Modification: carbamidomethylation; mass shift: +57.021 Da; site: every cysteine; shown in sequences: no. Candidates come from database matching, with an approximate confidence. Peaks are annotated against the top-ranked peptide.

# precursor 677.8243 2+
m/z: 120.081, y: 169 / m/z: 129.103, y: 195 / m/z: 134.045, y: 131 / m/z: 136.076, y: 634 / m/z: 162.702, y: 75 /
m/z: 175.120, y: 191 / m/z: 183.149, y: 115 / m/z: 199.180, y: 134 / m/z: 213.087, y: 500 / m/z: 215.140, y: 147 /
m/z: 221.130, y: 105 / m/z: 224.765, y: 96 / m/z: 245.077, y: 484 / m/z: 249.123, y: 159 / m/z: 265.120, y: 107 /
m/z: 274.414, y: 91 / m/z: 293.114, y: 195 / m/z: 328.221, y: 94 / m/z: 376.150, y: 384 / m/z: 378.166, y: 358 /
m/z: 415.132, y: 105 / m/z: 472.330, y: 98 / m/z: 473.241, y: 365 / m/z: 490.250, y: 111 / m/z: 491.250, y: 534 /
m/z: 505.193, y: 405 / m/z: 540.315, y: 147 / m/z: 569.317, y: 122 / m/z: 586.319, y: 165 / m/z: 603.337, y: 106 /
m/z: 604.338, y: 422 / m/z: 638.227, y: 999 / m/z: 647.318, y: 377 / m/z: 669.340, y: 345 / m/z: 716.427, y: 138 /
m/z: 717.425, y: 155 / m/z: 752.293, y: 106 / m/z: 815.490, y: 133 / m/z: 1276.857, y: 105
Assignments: 134.045 y1 +D, 638.227 y5, 328.221 b3 +LLT, 604.338 b5 +FE, 717.425 b6 +I, 245.077 y2-H2O, 586.319 b5-H2O, 199.180 a2, 376.150 int PDY, 378.166 int TFE, 491.250 int LTFE, 505.193 int PDYE, 120.081 immonium F, 136.076 immonium Y
Matches:
- LLTFEIPDYED - 0.90
Modifications: none | Elemental formula: C63H91N11O22 | Calculated monoisotopic mass: 1353.6340 Da | Share of listed intensity explained: 55% | Cleavages seen: 4 of 10 | Protein: Uncharacterized protein LOC113507720 (LOC113507720, A0A7E5WZZ0) | Species: Trichoplusia ni | Precursor neutral mass: 1353.634 Da

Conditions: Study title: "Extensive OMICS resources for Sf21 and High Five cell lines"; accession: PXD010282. The study's record names Spodoptera frugiperda and Trichoplusia ni. Sample conditions: strain: High Five; material: cells; extract: tryptic peptides, high pH reversed-phase prefractionated; method: MaxQuant Andromeda peak list, HCD FTMS. The peptides come from proteins digested with trypsin. Fragment m/z values are singly charged equivalents where a charge could be assigned, and as recorded otherwise.